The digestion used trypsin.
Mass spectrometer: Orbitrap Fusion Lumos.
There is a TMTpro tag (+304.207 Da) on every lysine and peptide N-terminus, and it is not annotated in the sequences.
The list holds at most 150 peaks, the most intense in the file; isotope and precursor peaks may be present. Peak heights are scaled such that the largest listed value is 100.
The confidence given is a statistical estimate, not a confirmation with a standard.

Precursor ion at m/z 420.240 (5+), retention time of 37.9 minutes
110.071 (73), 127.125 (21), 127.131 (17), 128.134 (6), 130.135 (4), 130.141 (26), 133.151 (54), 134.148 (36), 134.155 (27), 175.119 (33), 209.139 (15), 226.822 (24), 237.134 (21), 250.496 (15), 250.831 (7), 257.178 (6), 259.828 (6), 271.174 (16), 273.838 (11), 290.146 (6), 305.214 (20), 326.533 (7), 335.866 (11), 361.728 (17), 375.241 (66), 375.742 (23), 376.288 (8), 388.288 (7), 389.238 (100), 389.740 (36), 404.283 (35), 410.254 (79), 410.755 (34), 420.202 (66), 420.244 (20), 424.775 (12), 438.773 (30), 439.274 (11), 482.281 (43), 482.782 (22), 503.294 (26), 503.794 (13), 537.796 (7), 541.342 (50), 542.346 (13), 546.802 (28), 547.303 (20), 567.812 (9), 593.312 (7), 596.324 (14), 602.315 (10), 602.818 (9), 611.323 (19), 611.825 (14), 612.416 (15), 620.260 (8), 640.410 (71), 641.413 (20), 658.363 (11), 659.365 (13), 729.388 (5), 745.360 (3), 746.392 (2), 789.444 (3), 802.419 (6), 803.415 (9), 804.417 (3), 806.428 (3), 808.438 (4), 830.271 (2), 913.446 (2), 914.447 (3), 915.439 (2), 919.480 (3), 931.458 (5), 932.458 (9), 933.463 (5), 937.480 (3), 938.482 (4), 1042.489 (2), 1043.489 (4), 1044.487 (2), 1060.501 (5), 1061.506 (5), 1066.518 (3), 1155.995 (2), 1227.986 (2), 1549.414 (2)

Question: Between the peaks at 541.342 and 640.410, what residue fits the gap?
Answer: The gap is 99.068, which matches valine (V), residue mass 99.068.

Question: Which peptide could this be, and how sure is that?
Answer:
  VHVHVEEGSPKDR (0.99)

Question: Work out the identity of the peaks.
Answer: 175.12 y1, 290.15 y2, 361.73 y3²⁺, 410.25 y4²⁺, 273.84 y4³⁺, 482.28 y6²⁺, 546.80 y7²⁺, 611.32 y8²⁺, 729.39 y10²⁺, 404.28 b1, 541.34 b2, 271.17 b2²⁺, 640.41 b3, 389.24 b4²⁺, 259.83 b4³⁺, 438.77 b5²⁺, 503.29 b6²⁺, 335.87 b6³⁺, 567.81 b7²⁺, 596.32 b8²⁺, 537.80 y7-H2O²⁺, 602.32 y8-H2O²⁺, 376.29 a1, 612.42 a3, 209.14 internal HV-CO, 237.13 internal HV, 110.07 imm(H), 305.21 tag ion, 127.13 reporter ion, 127.13 reporter ion, 128.13 reporter ion, 130.14 reporter ion, 130.14 reporter ion, 133.15 reporter ion, 134.15 reporter ion, 134.16 reporter ion, 389.74 b4²⁺ isotope, 410.76 y4²⁺ isotope, 439.27 b5²⁺ isotope, 482.78 y6²⁺ isotope, 503.79 b6²⁺ isotope, 542.35 b2 isotope, 547.30 y7²⁺ isotope, 602.82 y8-H2O²⁺ isotope, 611.83 y8²⁺ isotope, 641.41 b3 isotope

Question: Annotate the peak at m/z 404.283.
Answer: The peak at m/z 404.283 comes from b1, that is, the first residue (V), charge 1+.